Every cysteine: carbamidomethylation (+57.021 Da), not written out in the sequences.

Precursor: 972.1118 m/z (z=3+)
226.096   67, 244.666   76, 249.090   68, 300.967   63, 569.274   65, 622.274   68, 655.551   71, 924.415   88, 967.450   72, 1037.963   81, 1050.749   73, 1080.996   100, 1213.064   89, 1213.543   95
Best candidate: TM[+15.9949]QITYSPEPGETKSEAEDEAEKAEK
Probability correct: 60%
Also possible: none
Peak identities: y17²⁺ (924.415) | y20²⁺ (1080.996) | y22²⁺ (1213.064) | b2 (249.090)

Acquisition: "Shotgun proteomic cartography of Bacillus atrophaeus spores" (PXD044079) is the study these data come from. Sample organism: Bacillus atrophaeus ATCC 9372. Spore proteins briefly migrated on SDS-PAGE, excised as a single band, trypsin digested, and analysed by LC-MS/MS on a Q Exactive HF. Recorded for this sample: strain: ATCC 9372; material: spores; extract: SDS-PAGE single band, trypsin digest. Protein cleavage by trypsin. Analysis was carried out on Q Exactive HF.